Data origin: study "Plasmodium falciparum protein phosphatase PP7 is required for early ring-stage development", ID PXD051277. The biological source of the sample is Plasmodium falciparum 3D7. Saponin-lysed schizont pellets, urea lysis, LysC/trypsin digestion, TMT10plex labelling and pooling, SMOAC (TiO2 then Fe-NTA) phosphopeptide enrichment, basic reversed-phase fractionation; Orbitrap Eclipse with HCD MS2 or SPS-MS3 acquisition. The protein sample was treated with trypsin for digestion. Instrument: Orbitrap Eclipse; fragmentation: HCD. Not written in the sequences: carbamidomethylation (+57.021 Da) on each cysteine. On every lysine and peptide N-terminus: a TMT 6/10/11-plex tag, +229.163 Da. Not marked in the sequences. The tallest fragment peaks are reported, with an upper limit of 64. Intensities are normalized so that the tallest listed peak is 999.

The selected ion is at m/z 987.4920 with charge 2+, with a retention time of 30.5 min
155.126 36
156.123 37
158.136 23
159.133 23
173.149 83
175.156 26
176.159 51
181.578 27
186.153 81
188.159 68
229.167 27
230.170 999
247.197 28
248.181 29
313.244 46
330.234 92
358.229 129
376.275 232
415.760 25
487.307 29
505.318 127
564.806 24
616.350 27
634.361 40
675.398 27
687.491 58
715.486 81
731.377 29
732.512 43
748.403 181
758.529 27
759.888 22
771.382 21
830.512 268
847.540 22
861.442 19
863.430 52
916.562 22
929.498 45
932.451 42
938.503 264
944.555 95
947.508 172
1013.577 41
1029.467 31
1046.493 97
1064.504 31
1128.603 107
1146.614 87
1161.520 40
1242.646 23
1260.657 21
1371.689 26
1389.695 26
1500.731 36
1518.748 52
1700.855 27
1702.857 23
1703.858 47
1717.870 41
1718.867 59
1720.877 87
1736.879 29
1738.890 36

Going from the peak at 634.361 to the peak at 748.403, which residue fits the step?
A gap of 114.042 fits asparagine (N), residue mass 114.043.

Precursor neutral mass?
1972.969 Da. Working: subtract the proton mass 1.00728 from the m/z, then multiply by 2.

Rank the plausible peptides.
QKDNS[Phospho]DNEEK
Estimated probability: 99%

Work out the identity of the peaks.
- whole tag, 230.170
- a1, 330.234
- b1, 358.229
- y1, 376.275
- y2-H2O, 487.307
- y2, 505.318
- b6-H3PO4^2, 564.806
- y3-H2O, 616.350
- y3, 634.361
- a2, 687.491
- b2, 715.486
- y4-NH3, 731.377
- y4, 748.403
- y9-H3PO4^2, 759.888
- b3, 830.512
- y5, 863.430
- a4, 916.562
- y6-H3PO4, 932.451
- precursor-H3PO4^2, 938.503
- b4, 944.555
- b5-H3PO4, 1013.577
- y7-H3PO4, 1046.493
- b6-H3PO4, 1128.603
- y8-H3PO4, 1161.520
- b7-H3PO4, 1242.646
- b8-H3PO4, 1371.689
- b9-H3PO4, 1500.731

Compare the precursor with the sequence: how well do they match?
Theoretical m/z 987.4929; mass error -0.9 ppm.

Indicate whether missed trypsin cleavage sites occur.
The number of missed sites is 1: after K2.

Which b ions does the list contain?
b1, b2, b3 and b4.